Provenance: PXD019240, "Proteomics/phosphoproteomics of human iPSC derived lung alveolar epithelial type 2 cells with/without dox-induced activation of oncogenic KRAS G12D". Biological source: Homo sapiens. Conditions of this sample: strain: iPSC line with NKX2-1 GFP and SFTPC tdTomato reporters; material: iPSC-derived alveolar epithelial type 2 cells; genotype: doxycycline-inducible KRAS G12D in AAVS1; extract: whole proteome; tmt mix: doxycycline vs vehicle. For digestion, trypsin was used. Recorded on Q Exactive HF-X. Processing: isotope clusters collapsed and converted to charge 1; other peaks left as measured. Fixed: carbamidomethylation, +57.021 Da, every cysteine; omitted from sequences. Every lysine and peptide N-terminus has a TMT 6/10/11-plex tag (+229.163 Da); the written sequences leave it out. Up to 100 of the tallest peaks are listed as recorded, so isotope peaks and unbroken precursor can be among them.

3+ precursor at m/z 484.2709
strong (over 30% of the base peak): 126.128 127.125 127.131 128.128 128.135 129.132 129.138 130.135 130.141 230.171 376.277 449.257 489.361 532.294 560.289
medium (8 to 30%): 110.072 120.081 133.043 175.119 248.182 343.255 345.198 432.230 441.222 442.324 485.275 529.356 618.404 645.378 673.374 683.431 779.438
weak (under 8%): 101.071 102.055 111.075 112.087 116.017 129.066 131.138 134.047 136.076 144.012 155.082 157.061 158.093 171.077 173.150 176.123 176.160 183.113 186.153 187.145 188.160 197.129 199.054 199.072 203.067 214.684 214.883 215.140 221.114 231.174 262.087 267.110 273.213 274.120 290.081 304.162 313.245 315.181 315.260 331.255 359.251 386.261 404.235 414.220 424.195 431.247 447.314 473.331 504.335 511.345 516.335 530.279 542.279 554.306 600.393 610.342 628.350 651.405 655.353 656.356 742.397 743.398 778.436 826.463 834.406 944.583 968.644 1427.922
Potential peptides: {"DSQICELK": "confident"}
PTMs: only the fixed ones
Elemental formula: C56[13C]8H109N13[15N]2O20S
Error: +0.4 ppm
Explained intensity: 69%
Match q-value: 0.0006
Stretches of unproven order: none
Fragment annotation:
560.289,b(3)
376.277,y(1)
230.171,intact tag
489.361,y(2)
129.132,reporter ion
130.135,reporter ion
128.128,reporter ion
129.138,reporter ion
130.141,reporter ion
127.131,reporter ion
532.294,a(3)
128.135,reporter ion
127.125,reporter ion
126.128,reporter ion
133.043,C(cam) immonium
432.230,b(2)
618.404,y(3)
673.374,b(4)
345.198,b(1)
645.378,a(4)
542.279,b(3)-H2O
290.081,int CE
102.055,E immonium
231.174,intact tag+i
600.393,y(3)-H2O
262.087,int CE-CO
404.235,a(2)
778.436,y(4)
414.220,b(2)-H2O
131.138,reporter ion
101.071,Q immonium
134.047,C(cam) immonium+i
359.251,y(1)-NH3